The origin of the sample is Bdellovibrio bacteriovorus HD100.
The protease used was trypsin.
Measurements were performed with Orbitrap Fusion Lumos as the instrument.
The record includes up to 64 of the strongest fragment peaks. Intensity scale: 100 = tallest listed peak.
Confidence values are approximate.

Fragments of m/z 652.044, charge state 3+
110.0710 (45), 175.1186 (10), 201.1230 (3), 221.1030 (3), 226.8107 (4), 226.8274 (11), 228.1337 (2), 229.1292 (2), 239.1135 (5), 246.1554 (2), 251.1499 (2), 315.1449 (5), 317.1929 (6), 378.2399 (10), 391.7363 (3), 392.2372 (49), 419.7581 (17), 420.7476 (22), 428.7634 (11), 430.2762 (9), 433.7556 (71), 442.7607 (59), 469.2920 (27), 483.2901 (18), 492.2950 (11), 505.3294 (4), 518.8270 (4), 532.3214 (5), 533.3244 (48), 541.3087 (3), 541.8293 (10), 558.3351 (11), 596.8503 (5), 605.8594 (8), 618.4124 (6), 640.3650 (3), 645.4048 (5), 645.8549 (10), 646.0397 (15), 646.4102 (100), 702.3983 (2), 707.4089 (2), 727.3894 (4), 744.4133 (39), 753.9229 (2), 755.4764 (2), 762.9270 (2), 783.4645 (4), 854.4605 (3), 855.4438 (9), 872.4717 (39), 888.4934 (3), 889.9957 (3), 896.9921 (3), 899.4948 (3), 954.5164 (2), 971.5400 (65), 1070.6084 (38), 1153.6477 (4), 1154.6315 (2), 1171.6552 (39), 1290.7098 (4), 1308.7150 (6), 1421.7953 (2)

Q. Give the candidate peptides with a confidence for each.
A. (+304.21)-EVLHTVVQWQLAAR
Match confidence: very strong, 99%
Alternative assignments: none

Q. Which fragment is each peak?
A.
ion	m/z
y1	175.1186
y2	246.1554
y3	317.1929
y4	430.2762
y5	558.3351
y6	744.4133
y7	872.4717
y8	971.5400
y9	1070.6084
y10	1171.6552
y11	1308.7150
y12	1421.7953
b2	533.3244
b3	646.4102
b4	783.4645
b4^2	392.2372
b5^2	442.7607
b6^2	492.2950
b7^2	541.8293
b8^2	605.8594
b10^2	762.9270
y2-NH3	229.1292
y5-NH3	541.3087
y6-NH3	727.3894
y7-NH3	855.4438
y8-NH3	954.5164
y10-H2O	1153.6477
y10-NH3	1154.6315
y11-H2O	1290.7098
y11-H2O^2	645.8549
y12-H2O^2	702.3983
b5-H2O^2	433.7556
b6-H2O^2	483.2901
b8-H2O^2	596.8503
b10-H2O^2	753.9229
a2	505.3294
a3	618.4124
a4	755.4764
parent-H2O^3	646.0397
TV internal	201.1230
HT-H2O internal	221.1030
VQ internal	228.1337
HT internal	239.1135
LH internal	251.1499
QW internal	315.1449
imm H	110.0710

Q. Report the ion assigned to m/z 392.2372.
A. At m/z 392.2372 the ion is b4^2, which denotes the first 4 residues (EVLH), charge 2+.

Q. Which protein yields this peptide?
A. Large ribosomal subunit protein uL4 (rplD, P61061), residues 31 to 44.

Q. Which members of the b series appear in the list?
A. b2, b3, b4, b5, b6, b7, b8 and b10.